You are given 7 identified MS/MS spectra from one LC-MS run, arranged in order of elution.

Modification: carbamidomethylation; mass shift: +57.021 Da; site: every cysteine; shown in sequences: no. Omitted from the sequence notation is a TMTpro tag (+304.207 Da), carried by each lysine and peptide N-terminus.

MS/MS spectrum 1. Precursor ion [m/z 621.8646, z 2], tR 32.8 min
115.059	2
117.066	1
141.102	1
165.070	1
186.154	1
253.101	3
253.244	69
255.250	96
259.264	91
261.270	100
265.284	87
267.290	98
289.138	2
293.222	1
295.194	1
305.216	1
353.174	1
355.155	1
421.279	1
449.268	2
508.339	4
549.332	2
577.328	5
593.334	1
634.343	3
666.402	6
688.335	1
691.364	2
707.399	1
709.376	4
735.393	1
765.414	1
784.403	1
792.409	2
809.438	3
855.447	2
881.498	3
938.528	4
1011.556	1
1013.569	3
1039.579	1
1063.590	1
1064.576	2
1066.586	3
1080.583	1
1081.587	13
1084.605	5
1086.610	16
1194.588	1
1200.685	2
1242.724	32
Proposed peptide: GSQGTGK (0.90)
Modifications: only the fixed ones; Formula: C40[13C]14H93N11[15N]4O17; Stretches of unproven order: none
Explained peaks: 1242.72 = precursor, 666.40 = y4, 577.33 = b3, 508.34 = y2, 634.34 = b4, 881.50 = y6, 449.27 = b2, 549.33 = a3, 792.41 = b6, 707.40 = a5, 735.39 = b5, 421.28 = a2

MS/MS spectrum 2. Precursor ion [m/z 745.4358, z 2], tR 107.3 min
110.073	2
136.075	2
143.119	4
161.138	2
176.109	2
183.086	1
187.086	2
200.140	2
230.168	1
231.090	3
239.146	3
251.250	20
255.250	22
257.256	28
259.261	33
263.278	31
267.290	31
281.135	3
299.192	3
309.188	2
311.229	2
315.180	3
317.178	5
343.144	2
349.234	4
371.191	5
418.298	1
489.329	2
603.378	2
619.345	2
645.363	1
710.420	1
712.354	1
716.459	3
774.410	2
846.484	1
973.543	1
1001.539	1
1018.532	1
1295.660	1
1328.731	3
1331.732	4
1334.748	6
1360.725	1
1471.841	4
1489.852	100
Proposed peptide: LANIEQATGIR (0.90)
Modifications: only the fixed ones; Formula: C58[13C]7H113N17[15N]2O20; Stretches of unproven order: Q6-R11
Explained peaks: 716.46 = b4, 603.38 = b3, 489.33 = b2, 774.41 = y7, 418.30 = b1, 1001.54 = y9, 645.36 = y6

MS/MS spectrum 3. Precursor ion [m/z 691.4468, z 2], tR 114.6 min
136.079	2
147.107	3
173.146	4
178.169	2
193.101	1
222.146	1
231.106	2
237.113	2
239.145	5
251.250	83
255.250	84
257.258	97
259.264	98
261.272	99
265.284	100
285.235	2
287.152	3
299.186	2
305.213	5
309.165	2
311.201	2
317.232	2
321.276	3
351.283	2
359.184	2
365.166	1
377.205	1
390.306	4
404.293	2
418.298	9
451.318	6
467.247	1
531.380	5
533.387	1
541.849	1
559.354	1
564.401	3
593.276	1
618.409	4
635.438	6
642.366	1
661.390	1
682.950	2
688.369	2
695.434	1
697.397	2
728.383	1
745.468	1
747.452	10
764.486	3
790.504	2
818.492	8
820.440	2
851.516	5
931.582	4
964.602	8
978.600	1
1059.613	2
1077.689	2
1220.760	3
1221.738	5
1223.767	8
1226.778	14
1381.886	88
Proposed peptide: ILSEALK (0.90)
Modifications: only the fixed ones; Formula: C51[13C]14H114N10[15N]4O17; Stretches of unproven order: none
Explained peaks: 1381.89 = precursor, 747.45 = b4, 418.30 = b1, 964.60 = y6, 818.49 = b5, 635.44 = y3, 451.32 = y1, 851.52 = y5, 531.38 = b2, 305.21 = tag ion, 618.41 = b3, 931.58 = b6, 390.31 = a1, 764.49 = y4, 564.40 = y2

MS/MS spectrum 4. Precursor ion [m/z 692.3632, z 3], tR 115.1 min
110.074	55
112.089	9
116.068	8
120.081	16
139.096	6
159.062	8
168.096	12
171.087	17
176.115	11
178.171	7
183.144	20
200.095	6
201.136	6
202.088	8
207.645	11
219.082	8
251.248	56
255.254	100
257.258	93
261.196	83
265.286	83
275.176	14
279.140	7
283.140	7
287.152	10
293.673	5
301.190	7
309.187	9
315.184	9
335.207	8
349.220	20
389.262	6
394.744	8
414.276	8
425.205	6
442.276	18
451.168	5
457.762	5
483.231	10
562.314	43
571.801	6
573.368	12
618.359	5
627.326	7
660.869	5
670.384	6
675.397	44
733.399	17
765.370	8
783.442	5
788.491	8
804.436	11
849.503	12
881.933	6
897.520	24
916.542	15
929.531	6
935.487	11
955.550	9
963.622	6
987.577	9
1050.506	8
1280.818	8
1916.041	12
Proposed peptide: HNLIDQDMACAILTR (0.99)
Modifications: only the fixed ones; Formula: C81[13C]7H148N24[15N]2O27S2; Stretches of unproven order: N2-L3, I4-D5, A11-R15
Explained peaks: 110.07 = immonium H, 897.52 = b5, 442.28 = b1, 733.40 = y6, 573.37 = y5, 935.49 = y8, 804.44 = y7, 414.28 = a1, 335.21 = b3(2+), 1050.51 = y9, 627.33 = b8-H2O(2+)

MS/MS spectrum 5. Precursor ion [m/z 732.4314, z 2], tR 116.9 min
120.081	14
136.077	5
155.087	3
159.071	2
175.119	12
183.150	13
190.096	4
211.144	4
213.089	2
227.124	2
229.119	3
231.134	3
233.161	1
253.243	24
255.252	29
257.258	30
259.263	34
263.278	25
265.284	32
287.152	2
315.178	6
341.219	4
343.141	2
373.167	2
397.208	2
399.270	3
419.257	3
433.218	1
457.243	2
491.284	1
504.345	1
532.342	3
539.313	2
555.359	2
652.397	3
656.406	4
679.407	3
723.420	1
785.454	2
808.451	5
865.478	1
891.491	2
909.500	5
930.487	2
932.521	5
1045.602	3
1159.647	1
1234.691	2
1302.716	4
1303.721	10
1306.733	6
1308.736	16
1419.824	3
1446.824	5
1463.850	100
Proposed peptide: NIFETPIVAR (0.90)
Modifications: only the fixed ones; Formula: C61[13C]7H111N15[15N]2O18; Stretches of unproven order: P6-A9
Explained peaks: 1463.85 = precursor, 120.08 = immonium F, 175.12 = y1, 909.50 = b5, 932.52 = y8, 808.45 = b4, 656.41 = y6, 532.34 = b2, 419.26 = b1, 1045.60 = y9, 679.41 = b3, 555.36 = y5, 891.49 = b5-H2O, 785.45 = y7, 504.35 = a2, 723.42 = precursor-H2O(2+)

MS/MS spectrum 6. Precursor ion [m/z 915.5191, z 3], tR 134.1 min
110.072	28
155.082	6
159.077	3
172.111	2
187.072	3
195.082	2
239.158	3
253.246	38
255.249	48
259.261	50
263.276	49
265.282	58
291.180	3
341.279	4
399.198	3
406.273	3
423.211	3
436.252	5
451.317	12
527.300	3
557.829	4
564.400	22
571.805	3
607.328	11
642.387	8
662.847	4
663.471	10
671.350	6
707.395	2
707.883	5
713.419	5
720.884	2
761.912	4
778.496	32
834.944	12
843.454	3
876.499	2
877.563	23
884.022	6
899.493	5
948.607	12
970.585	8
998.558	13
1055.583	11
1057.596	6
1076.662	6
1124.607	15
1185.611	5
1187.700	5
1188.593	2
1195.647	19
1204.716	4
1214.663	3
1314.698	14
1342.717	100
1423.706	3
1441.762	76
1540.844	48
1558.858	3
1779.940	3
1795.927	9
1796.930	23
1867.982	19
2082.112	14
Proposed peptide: TVHAGEVGSAEVVQQAVDVLK (0.99)
Modifications: only the fixed ones; Formula: C108[13C]14H204N28[15N]4O38; Stretches of unproven order: T1-H3, G5-E6
Explained peaks: 1342.72 = b11, 1441.76 = b12, 1540.84 = b13, 778.50 = y4, 110.07 = immonium H, 1796.93 = b15, 877.56 = y5, 564.40 = y2, 1195.65 = b10-H2O, 1867.98 = b16, 1124.61 = b9-H2O, 2082.11 = b18, 1314.70 = a11, 998.56 = b7, 834.94 = b14(2+), 948.61 = y6, 451.32 = y1, 607.33 = b10(2+), 1055.58 = b8, 663.47 = y3, 642.39 = b3, 1076.66 = y7, 1187.70 = y8-NH3, 899.49 = b6, 713.42 = b4, 1204.72 = y8, 662.85 = b11-H2O(2+), 761.91 = b13-H2O(2+), 571.81 = b9(2+), 187.07 = int. GE, 1779.94 = b15-NH3, 159.08 = int. SA

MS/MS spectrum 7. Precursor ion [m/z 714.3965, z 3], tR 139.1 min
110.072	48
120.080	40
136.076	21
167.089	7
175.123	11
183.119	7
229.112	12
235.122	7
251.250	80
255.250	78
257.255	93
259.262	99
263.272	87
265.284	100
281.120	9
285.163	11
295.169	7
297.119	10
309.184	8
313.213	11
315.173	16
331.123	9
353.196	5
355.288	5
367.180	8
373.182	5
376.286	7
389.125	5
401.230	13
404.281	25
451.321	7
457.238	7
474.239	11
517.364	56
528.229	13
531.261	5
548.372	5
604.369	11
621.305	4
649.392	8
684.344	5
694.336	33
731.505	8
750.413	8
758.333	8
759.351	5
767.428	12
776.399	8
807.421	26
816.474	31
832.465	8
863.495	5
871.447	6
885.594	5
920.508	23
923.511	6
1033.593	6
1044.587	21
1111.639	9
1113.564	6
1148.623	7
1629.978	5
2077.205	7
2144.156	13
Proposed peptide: VLPSDLDLLLHM(+15.99)NNAR (0.90)
Modifications: oxidation on M12; Formula: C87[13C]7H158N24[15N]2O28S; Stretches of unproven order: P3-D5, L6-D7, H11-M12, N13-R16
Explained peaks: 517.36 = b2, 110.07 = immonium H, 694.34 = y6-CH4SO, 816.47 = b5, 807.42 = y7-CH4SO, 404.28 = b1, 1044.59 = b7, 229.11 = y4-NH3(2+), 474.24 = y4, 758.33 = y6, 376.29 = a1

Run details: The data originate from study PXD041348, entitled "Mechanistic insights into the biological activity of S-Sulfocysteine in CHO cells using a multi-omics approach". Sampled organism(s): Cricetulus griseus. The enzyme used for digestion was trypsin. The data come from timsTOF Pro.